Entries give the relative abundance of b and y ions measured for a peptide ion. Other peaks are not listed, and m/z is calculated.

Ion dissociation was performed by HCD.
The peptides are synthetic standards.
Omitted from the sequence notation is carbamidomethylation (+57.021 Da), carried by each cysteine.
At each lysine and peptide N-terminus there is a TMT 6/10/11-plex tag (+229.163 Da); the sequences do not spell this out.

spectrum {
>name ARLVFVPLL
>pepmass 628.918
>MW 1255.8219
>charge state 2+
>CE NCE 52
M/Z,norm. int.,annotation
132.102,10,y_1
245.186,43,y_2
301.207,55,b_1
335.234,71,b_4 2+
342.239,10,y_3
408.768,48,b_5 2+
457.308,100,b_2
458.303,17,b_6 2+
570.393,50,b_3
669.461,74,b_4
800.528,14,y_7
816.529,62,b_5
915.598,5,b_6
}

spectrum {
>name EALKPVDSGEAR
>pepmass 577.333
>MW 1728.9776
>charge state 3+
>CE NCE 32
M/Z,norm. int.,annotation
175.119,15,y_1
246.156,63,y_2
359.213,7,b_1
430.250,4,b_2
450.800,40,b_4 2+
499.326,1,b_5 2+
519.252,50,y_5
543.334,4,b_3
548.860,7,b_6 2+
594.333,5,y_9 2+
606.374,89,b_7 2+
634.279,4,y_6
649.890,4,b_8 2+
650.875,4,y_10 2+
678.400,14,b_9 2+
686.393,14,y_11 2+
733.348,1,y_7
742.922,100,b_10 2+
778.440,18,b_11 2+
830.400,20,y_8
900.592,2,b_4
}

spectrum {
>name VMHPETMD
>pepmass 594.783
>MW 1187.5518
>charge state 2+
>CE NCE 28
M/Z,norm. int.,annotation
265.085,4,y_2
329.239,6,b_1
347.699,2,b_4 2+
366.133,8,y_3
412.220,69,b_5 2+
460.279,21,b_2
462.744,65,b_6 2+
495.176,1,y_4
528.264,15,b_7 2+
592.228,38,y_5
597.338,100,b_3
823.433,10,b_5
924.481,1,b_6
}

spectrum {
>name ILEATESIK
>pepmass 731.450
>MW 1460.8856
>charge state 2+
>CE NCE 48
M/Z,norm. int.,annotation
343.254,100,b_1
376.276,47,y_1
456.338,40,b_2
489.360,12,y_2
576.392,13,y_3
585.381,46,b_3
656.418,17,b_4
705.434,4,y_4
757.466,8,b_5
806.482,3,y_5
877.519,3,y_6
886.508,6,b_6
973.540,2,b_7
1006.562,1,y_7
}

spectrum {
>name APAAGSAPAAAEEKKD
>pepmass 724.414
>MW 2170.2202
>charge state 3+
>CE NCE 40
M/Z,norm. int.,annotation
301.207,100,b_1
398.260,9,b_2
424.784,10,y_3 2+
469.297,30,b_3
489.305,14,y_4 2+
491.303,14,y_2
540.334,19,b_4
589.345,6,y_6 2+
597.356,13,b_5
624.864,15,y_7 2+
684.388,18,b_6
708.909,36,y_9 2+
744.427,8,y_10 2+
755.425,31,b_7
816.454,20,y_12 2+
851.972,13,y_13 2+
852.478,6,b_8
887.491,6,y_14 2+
923.515,7,b_9
936.017,31,y_15 2+
977.603,6,y_4
1177.683,16,y_6
1248.720,7,y_7
1416.810,24,y_9
}

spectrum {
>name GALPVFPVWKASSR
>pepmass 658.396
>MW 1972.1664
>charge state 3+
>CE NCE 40
M/Z,norm. int.,annotation
120.081,38,imm(F)
175.119,14,y_1
262.151,3,y_2
287.192,11,b_1
349.183,3,y_3
358.229,43,b_2
389.243,1,y_5 2+
420.220,7,y_4
471.313,100,b_3
482.282,4,y_6 2+
568.366,10,b_4
580.343,25,y_8 2+
653.877,13,y_9 2+
667.434,44,b_5
703.411,2,y_10 2+
751.938,18,y_11 2+
777.478,8,y_5
808.480,3,y_12 2+
814.502,20,b_6
843.998,2,y_13 2+
900.035,3,b_13 2+
963.557,13,y_6
1010.624,3,b_8
1062.626,6,y_7
1159.678,36,y_8
1306.747,9,y_9
1405.815,3,y_10
1502.868,11,y_11
}